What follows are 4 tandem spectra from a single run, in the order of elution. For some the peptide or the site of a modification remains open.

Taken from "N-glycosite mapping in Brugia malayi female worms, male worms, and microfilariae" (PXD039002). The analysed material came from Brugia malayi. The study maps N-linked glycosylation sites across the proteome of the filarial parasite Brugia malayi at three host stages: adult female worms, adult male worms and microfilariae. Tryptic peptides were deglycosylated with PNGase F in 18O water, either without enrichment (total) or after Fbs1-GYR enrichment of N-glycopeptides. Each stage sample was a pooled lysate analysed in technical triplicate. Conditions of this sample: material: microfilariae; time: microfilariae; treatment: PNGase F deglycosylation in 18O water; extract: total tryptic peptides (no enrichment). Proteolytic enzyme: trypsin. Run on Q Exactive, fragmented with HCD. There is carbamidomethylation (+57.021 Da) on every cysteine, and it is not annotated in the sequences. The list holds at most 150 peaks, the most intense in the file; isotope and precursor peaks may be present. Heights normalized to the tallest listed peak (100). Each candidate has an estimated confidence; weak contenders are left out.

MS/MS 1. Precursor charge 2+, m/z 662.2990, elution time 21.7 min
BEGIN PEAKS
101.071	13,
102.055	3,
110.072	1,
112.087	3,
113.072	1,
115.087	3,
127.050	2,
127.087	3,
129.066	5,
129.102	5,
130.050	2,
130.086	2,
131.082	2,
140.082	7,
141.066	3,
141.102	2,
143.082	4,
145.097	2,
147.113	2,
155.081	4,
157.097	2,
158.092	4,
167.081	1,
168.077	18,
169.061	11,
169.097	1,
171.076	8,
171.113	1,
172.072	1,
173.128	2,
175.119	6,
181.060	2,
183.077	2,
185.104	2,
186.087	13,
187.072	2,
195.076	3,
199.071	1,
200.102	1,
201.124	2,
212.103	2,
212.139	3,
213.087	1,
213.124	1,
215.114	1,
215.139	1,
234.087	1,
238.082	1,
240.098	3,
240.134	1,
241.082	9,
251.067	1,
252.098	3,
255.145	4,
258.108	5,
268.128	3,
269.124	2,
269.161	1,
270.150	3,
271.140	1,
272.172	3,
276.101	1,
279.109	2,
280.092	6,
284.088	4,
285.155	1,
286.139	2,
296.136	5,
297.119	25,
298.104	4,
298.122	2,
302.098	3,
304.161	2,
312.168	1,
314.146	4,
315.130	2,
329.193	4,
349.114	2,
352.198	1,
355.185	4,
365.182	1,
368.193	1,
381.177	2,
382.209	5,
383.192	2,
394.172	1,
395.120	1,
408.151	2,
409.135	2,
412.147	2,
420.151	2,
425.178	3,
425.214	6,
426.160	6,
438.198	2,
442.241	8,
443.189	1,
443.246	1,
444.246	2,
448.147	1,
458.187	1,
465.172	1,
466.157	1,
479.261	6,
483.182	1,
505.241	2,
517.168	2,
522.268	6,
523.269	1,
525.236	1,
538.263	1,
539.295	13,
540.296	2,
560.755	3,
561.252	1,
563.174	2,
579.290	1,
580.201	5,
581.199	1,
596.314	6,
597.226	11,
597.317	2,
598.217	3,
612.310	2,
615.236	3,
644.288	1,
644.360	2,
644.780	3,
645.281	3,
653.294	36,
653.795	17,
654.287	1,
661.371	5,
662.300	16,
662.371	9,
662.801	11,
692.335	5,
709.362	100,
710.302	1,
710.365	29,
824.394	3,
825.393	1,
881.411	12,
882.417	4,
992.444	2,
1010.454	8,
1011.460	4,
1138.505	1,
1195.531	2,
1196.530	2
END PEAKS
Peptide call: QGQEGDP(+15.99)GPP(+15.99)GPR
Est. probability: 0.75
Next best: other 0.25
Peaks accounted for: 101.07 = a1, 102.06 = immonium E, 112.09 = immonium R-NH3, 127.09 = int(GP-CO), 143.08 = int(P(+15.99)G-CO), 155.08 = int(GP), 158.09 = a2, 168.08 = b2-H2O, 169.06 = b2-NH3, 171.08 = int(P(+15.99)G), 175.12 = y1, 186.09 = b2, 187.07 = int(EG), 240.10 = int(QE-H2O), 255.15 = y2-NH3, 258.11 = int(QE), 268.13 = int(P(+15.99)GP), 272.17 = y2, 284.09 = int(EGD-H2O), 296.14 = b3-H2O, 297.12 = b3-NH3, 298.12 = b3-NH3 isotope, 302.10 = int(EGD), 312.17 = y3-NH3, 314.15 = b3, 315.13 = int(GQE), 329.19 = y3, 355.19 = y7^2, 365.18 = int(PP(+15.99)GP), 381.18 = int(P(+15.99)GPP(+15.99)), 425.18 = b4-H2O, 425.21 = y4-NH3, 426.16 = b4-NH3, 438.20 = int(P(+15.99)GPP(+15.99)G), 442.24 = y4, 443.19 = b4, 443.25 = y4 isotope, 483.18 = b5-NH3, 522.27 = y5-NH3, 523.27 = y5-NH3 isotope, 539.30 = y5, 540.30 = y5 isotope, 560.76 = y11-H2O^2, 561.25 = y11-H2O^2 isotope, 579.29 = y6-NH3, 596.31 = y6, 597.23 = b6-H2O, 597.32 = y6 isotope, 615.24 = b6, 653.29 = precursor-H2O^2, 653.80 = precursor-H2O^2 isotope, 662.30 = precursor^2, 662.80 = precursor^2 isotope, 692.34 = y7-NH3, 709.36 = y7, 710.37 = y7 isotope, 824.39 = y8, 825.39 = y8 isotope, 881.41 = y9, 882.42 = y9 isotope, 992.44 = y10-H2O, 1010.45 = y10, 1011.46 = y10 isotope, 1138.51 = y11, 1195.53 = y12, 1196.53 = y12 isotope

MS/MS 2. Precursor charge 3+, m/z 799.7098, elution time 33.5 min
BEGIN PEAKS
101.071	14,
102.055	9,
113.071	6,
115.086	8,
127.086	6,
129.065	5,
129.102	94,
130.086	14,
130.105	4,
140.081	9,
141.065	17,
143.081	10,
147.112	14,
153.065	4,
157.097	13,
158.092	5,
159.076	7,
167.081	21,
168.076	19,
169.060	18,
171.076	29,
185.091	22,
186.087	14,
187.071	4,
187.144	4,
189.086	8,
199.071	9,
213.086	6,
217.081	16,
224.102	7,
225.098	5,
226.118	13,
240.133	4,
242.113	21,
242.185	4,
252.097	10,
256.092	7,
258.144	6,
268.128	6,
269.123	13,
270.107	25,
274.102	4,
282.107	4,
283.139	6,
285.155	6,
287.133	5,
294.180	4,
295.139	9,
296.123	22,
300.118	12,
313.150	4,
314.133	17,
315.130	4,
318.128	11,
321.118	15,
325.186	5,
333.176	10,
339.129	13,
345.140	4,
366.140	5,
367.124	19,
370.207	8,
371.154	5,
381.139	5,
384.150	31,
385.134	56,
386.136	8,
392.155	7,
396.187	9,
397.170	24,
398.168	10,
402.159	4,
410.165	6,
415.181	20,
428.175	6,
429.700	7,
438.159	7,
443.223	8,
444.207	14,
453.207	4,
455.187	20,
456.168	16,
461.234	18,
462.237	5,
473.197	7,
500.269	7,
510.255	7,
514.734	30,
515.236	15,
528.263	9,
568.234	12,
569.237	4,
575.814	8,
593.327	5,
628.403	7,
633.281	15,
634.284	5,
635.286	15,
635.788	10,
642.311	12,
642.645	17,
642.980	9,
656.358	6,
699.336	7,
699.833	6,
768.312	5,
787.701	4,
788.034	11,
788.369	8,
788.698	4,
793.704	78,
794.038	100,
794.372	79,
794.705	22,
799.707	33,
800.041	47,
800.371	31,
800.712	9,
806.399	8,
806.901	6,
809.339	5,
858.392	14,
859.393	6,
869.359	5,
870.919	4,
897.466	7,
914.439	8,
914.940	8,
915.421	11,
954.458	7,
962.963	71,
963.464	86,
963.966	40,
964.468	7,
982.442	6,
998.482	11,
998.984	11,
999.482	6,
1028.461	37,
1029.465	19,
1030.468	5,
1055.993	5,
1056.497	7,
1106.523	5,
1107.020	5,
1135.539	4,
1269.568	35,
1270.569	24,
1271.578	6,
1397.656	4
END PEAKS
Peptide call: QGTDAPSETLKP(+15.99)GAP(+15.99)GPQGDQGEK
Est. probability: 0.70
Next best: other 0.30
Peaks accounted for: 101.07 = a1, 102.06 = immonium E, 129.07 = int(GA), 129.10 = y1-H2O, 130.09 = y1-NH3, 130.11 = y1-H2O isotope, 141.07 = int(GT-H2O), 143.08 = int(P(+15.99)G-CO), 147.11 = y1, 157.10 = int(PS-CO), 158.09 = a2, 159.08 = int(GT), 167.08 = int(PS-H2O), 168.08 = b2-H2O, 169.06 = b2-NH3, 171.08 = int(P(+15.99)G), 185.09 = int(PS), 186.09 = b2, 187.07 = int(DA), 189.09 = int(TD-CO), 199.07 = int(TD-H2O), 217.08 = int(TD), 226.12 = int(PQ), 242.11 = int(P(+15.99)GA), 242.19 = int(LK), 256.09 = int(GTD-H2O), 258.14 = y2-H2O, 268.13 = int(P(+15.99)GP), 269.12 = b3-H2O, 270.11 = b3-NH3, 274.10 = int(GTD), 283.14 = int(GPQ), 287.13 = b3, 296.12 = int(PSE-H2O), 300.12 = int(SET-H2O), 314.13 = int(PSE), 315.13 = int(QGE), 318.13 = int(SET), 333.18 = y3, 345.14 = int(GTDA), 370.21 = int(KP(+15.99)GA), 371.15 = int(DAPS), 384.15 = b4-H2O, 385.13 = b4-NH3, 386.14 = b4-NH3 isotope, 396.19 = int(P(+15.99)GPQ), 398.17 = int(PQGD), 402.16 = b4, 415.18 = int(PSET), 429.70 = y8^2, 443.22 = y4-H2O, 444.21 = y4-NH3, 453.21 = int(P(+15.99)GPQG), 455.19 = b5-H2O, 456.17 = b5-NH3, 461.23 = y4, 462.24 = y4 isotope, 473.20 = b5, 514.73 = y10^2, 515.24 = y10^2 isotope, 528.26 = int(PSETL), 568.23 = int(P(+15.99)GPQGD), 569.24 = int(P(+15.99)GPQGD) isotope, 633.28 = y6, 634.28 = y6 isotope, 635.29 = y13^2, 635.79 = y13^2 isotope, 656.36 = int(PSETLK), 699.34 = y14^2, 699.83 = y14^2 isotope, 768.31 = b8-H2O, 793.70 = precursor-H2O^3, 794.04 = precursor-H2O^3 isotope, 794.37 = precursor-H2O^3 2nd isotope, 794.71 = precursor-H2O^3 3rd isotope, 799.71 = precursor^3, 800.04 = precursor^3 isotope, 800.37 = precursor^3 2nd isotope, 800.71 = precursor^3 3rd isotope, 806.40 = y16^2, 806.90 = y16^2 isotope, 858.39 = y8, 859.39 = y8 isotope, 869.36 = b9-H2O, 870.92 = y17^2, 914.44 = y18^2, 914.94 = y18^2 isotope, 915.42 = y9, 954.46 = y19-NH3^2, 962.96 = y19^2, 963.46 = y19^2 isotope, 963.97 = y19^2 2nd isotope, 964.47 = y19^2 3rd isotope, 982.44 = b10-H2O, 998.48 = y20^2, 998.98 = y20^2 isotope, 999.48 = y20^2 2nd isotope, 1028.46 = y10, 1029.47 = y10 isotope, 1030.47 = y10 2nd isotope, 1055.99 = y21^2, 1056.50 = y21^2 isotope, 1106.52 = y22^2, 1107.02 = y22^2 isotope, 1269.57 = y13, 1270.57 = y13 isotope, 1271.58 = y13 2nd isotope, 1397.66 = y14

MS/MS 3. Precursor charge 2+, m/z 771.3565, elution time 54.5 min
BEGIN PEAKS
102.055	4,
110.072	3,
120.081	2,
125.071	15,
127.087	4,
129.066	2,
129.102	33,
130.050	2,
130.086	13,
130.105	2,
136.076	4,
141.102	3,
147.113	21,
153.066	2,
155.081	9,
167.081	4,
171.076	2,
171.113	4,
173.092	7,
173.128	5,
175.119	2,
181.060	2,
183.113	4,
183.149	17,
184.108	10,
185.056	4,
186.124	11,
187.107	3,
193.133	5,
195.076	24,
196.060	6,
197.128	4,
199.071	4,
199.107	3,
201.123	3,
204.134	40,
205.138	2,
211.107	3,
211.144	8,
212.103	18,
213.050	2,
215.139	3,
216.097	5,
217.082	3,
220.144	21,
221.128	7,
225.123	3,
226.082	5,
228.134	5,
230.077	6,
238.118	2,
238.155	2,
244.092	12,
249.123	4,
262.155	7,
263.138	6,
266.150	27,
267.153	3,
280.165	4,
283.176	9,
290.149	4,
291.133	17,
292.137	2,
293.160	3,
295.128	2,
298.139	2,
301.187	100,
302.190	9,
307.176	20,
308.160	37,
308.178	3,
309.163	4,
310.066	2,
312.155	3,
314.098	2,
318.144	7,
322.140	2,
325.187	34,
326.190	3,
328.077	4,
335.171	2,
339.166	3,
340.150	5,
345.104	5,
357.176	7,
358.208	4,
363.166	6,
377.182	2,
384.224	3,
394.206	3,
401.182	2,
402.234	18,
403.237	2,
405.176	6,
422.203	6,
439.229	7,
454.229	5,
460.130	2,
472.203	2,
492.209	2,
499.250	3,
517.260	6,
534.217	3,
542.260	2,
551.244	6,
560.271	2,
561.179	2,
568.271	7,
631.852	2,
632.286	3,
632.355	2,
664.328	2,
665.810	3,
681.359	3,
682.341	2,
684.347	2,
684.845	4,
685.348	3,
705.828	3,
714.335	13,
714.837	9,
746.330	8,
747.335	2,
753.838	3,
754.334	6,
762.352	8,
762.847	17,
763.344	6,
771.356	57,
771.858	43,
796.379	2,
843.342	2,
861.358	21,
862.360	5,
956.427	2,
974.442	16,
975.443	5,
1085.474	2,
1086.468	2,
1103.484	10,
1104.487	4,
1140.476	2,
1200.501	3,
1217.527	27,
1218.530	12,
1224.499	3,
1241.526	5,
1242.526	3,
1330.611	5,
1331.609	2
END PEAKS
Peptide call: NPLNELDNDDTPGK
Est. probability: 0.99
Theoretical neutral mass: 1540.7005 Da
Cleavages seen: 13 of 13
Termini: one end was not made by the enzyme
Order not shown by the fragments: none
Peaks accounted for: 102.06 = immonium E, 127.09 = int(PG-CO), 129.10 = y1-H2O, 130.09 = y1-NH3, 130.11 = y1-H2O isotope, 147.11 = y1, 155.08 = int(PG), 171.11 = int(TP-CO), 183.15 = int(PL-CO), 184.11 = a2, 186.12 = y2-H2O, 187.11 = y2-NH3, 195.08 = b2-NH3, 199.07 = int(DT-H2O), 199.11 = int(TP), 204.13 = y2, 205.14 = y2 isotope, 211.14 = int(PL), 212.10 = b2, 216.10 = int(NE-CO), 217.08 = int(DT), 226.08 = int(NE-H2O), 228.13 = int(LN), 230.08 = int(DN), 244.09 = int(NE), 283.18 = y3-H2O, 301.19 = y3, 302.19 = y3 isotope, 307.18 = b3-H2O, 308.16 = b3-NH3, 308.18 = b3-H2O isotope, 309.16 = b3-NH3 isotope, 325.19 = b3, 326.19 = b3 isotope, 339.17 = int(LNE-H2O), 345.10 = int(DND), 357.18 = int(LNE), 384.22 = y4-H2O, 402.23 = y4, 403.24 = y4 isotope, 422.20 = b4-NH3, 439.23 = b4, 454.23 = int(PLNE), 460.13 = int(DNDD), 472.20 = int(NELD), 499.25 = y5-H2O, 517.26 = y5, 551.24 = b5-NH3, 568.27 = b5, 632.29 = y6, 664.33 = b6-NH3, 665.81 = y12^2, 681.36 = b6, 682.34 = int(PLNELD), 705.83 = y13-NH3^2, 714.34 = y13^2, 714.84 = y13^2 isotope, 746.33 = y7, 747.34 = y7 isotope, 762.35 = precursor-H2O^2, 762.85 = precursor-NH3^2, 763.34 = precursor-NH3^2 isotope, 771.36 = precursor^2, 771.86 = precursor^2 isotope, 796.38 = b7, 843.34 = y8-H2O, 861.36 = y8, 862.36 = y8 isotope, 956.43 = y9-H2O, 974.44 = y9, 975.44 = y9 isotope, 1085.47 = y10-H2O, 1086.47 = y10-H2O isotope, 1103.48 = y10, 1104.49 = y10 isotope, 1140.48 = b10, 1200.50 = y11-NH3, 1217.53 = y11, 1218.53 = y11 isotope, 1224.50 = b11-NH3, 1241.53 = b11, 1242.53 = b11 isotope, 1330.61 = y12, 1331.61 = y12 isotope

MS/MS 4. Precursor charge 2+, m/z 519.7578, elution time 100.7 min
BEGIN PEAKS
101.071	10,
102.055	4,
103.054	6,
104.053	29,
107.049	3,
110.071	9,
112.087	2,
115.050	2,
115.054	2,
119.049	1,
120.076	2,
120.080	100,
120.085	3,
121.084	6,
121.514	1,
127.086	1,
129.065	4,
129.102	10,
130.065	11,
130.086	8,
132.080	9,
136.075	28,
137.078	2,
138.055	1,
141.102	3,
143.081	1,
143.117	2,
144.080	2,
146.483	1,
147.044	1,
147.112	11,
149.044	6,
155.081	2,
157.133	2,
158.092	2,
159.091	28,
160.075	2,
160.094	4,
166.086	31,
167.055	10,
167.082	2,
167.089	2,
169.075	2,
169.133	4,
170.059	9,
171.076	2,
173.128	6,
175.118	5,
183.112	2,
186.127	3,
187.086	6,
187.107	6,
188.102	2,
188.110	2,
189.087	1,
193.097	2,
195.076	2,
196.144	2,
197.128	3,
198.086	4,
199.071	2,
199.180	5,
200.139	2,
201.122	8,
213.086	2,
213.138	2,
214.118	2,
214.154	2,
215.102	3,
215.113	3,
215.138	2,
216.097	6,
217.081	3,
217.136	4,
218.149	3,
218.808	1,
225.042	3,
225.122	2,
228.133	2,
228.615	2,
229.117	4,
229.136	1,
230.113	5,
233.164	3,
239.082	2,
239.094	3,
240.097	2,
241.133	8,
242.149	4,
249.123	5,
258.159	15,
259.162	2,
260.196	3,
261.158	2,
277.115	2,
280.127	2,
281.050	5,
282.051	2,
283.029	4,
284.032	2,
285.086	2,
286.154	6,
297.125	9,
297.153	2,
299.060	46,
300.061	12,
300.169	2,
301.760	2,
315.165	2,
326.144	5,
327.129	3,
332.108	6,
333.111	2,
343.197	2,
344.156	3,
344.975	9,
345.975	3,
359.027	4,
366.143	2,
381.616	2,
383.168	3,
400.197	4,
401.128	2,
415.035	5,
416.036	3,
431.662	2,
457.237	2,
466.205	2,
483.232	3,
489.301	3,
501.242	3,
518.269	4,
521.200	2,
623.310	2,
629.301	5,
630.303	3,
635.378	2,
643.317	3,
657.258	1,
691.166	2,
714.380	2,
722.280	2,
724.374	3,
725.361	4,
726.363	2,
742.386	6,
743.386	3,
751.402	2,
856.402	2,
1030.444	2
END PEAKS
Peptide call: WVNTQLMF
Est. probability: 0.85
Next best: other 0.15
Theoretical neutral mass: 1037.5004 Da
Cleavages seen: 6 of 7
Termini: one end was not made by the enzyme
Order not shown by the fragments: W1-V2
Peaks accounted for: 101.07 = immonium Q, 104.05 = immonium M, 120.08 = immonium F, 121.08 = immonium F isotope, 159.09 = immonium W, 160.09 = immonium W isotope, 166.09 = y1, 167.09 = y1 isotope, 258.16 = a2, 259.16 = a2 isotope, 286.15 = b2, 297.13 = y2, 297.15 = int(VNT-H2O), 315.17 = int(VNT), 326.14 = int(NTQ-H2O), 343.20 = int(TQL), 344.16 = int(NTQ), 383.17 = b3-NH3, 400.20 = b3, 457.24 = int(NTQL), 483.23 = b4-H2O, 501.24 = b4, 629.30 = b5, 630.30 = b5 isotope, 724.37 = b6-H2O, 725.36 = b6-NH3, 726.36 = b6-NH3 isotope, 742.39 = b6, 743.39 = b6 isotope, 856.40 = b7-NH3